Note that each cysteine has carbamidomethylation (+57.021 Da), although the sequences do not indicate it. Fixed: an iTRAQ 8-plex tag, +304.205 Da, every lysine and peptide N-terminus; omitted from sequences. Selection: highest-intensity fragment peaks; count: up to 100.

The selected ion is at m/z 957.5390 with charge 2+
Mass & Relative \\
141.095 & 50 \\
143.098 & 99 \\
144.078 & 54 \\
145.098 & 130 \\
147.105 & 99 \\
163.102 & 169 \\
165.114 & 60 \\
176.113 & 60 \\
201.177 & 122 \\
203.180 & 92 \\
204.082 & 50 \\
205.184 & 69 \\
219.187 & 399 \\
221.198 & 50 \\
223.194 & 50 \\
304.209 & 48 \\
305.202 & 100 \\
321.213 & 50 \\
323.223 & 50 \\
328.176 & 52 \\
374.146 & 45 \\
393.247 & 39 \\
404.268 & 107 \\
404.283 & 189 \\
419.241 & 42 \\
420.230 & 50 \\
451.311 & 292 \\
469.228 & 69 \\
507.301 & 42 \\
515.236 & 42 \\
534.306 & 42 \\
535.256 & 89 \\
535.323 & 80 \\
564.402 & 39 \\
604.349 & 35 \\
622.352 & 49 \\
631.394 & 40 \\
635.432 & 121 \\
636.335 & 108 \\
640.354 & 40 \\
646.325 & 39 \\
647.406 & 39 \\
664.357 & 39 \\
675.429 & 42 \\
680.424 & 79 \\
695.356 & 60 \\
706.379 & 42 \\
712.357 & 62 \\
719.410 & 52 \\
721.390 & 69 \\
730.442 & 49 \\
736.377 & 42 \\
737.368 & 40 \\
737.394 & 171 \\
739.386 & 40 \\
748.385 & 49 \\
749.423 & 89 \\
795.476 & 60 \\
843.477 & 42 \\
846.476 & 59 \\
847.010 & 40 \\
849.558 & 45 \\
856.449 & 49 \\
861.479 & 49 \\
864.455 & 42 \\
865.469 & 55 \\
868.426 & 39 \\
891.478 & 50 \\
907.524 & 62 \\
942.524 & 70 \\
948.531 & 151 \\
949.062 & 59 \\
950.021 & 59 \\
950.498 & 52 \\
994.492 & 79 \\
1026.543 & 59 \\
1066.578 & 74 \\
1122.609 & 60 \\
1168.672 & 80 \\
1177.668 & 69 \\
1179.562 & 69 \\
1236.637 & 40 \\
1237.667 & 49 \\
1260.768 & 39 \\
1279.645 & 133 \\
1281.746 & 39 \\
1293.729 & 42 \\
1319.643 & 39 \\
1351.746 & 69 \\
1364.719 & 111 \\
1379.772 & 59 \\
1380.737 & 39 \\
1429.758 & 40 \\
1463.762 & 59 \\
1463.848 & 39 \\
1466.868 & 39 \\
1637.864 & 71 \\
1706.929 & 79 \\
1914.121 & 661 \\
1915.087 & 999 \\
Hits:
* VMSN[Deamidated]QEAVDAIK	0.55
* VMSNQEAVDAIK as its M+1 isotope	0.20
A deamidated peptide is hard to tell from a heavier isotope of the unmodified one.
Ion assignments (top candidate): y1 451.311; y2 564.402; y3 635.432; y8 1177.668; b1 404.283; b2 535.323; b3 622.352; b4 737.368; b6 994.492; b11 1463.762; b3-H2O 604.349; precursor-H2O++ 948.531

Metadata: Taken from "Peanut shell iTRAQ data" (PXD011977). Taxonomy: Arachis hypogaea. The sample: run type: fraction series; material: shell; extract: high-pH reversed-phase peptide fraction; itraq channels: mixed treatment conditions. Proteins were proteolysed with trypsin. MS used: TripleTOF 5600.